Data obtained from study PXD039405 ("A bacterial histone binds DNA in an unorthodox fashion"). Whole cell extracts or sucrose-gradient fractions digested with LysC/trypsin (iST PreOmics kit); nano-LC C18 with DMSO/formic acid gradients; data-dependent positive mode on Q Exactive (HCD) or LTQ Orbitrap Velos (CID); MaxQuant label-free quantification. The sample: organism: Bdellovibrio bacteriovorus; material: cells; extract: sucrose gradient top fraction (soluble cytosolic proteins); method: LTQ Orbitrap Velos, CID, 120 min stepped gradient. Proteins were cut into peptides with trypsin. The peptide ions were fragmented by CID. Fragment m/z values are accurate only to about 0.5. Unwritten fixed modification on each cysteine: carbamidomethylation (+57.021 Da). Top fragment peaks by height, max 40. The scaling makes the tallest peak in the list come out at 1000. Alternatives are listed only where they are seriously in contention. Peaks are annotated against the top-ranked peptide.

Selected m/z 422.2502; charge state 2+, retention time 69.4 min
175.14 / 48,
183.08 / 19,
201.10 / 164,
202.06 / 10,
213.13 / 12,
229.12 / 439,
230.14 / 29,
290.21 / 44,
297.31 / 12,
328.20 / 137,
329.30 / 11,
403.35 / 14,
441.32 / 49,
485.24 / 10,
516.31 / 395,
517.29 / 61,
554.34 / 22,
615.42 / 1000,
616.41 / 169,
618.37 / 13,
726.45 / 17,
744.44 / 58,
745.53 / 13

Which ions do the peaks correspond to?
175.14 = y1 +R, 290.21 = y2 +D, 516.31 = y4 +LI, 615.42 = y5 +V, 744.44 = y6 +E, 229.12 = b2 +VE, 328.20 = b3 +V, 441.32 = b4 +L, 554.34 = b5 +I, 726.45 = y6-H2O, 201.10 = a2, 517.29 = y4 iso1, 616.41 = y5 iso1, 745.53 = y6 iso1

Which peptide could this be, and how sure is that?
VEVLIDR
ID confidence: confident

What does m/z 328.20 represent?
At m/z 328.20 the ion is b3, which denotes the first 3 residues (VEV), charge 1+.